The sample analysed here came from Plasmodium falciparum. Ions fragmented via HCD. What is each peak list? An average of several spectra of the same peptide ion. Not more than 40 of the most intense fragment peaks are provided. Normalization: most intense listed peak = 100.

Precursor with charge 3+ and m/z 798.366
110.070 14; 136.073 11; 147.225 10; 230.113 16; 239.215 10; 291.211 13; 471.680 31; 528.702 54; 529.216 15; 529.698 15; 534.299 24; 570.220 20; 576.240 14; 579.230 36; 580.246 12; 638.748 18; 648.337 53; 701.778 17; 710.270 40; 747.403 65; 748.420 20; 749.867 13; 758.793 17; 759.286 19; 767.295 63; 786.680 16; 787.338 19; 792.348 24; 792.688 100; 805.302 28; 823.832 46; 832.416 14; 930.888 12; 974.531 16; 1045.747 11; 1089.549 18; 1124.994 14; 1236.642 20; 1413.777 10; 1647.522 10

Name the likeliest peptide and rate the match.
(itraq4)-DSNDNDHNTFDNIVNNEK(itraq4) (confident)

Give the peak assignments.
291.21 (y1) | 534.30 (y3) | 648.34 (y4) | 747.40 (y5) | 974.53 (y7) | 1089.55 (y8) | 1236.64 (y9) | 576.24 (b4) | 805.30 (b6) | 471.68 (b7^2) | 528.70 (b8^2) | 579.23 (b9^2) | 710.27 (b11^2) | 767.30 (b12^2) | 823.83 (b13^2) | 570.22 (b9-18^2) | 758.79 (b12-17^2) | 792.35 (precursor-18^3) | 792.69 (precursor-17^3) | 110.07 (immonium H) | 759.29 (b12-17^2 isotope)

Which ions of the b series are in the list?
b4, b6, b7, b8, b9, b11, b12 and b13.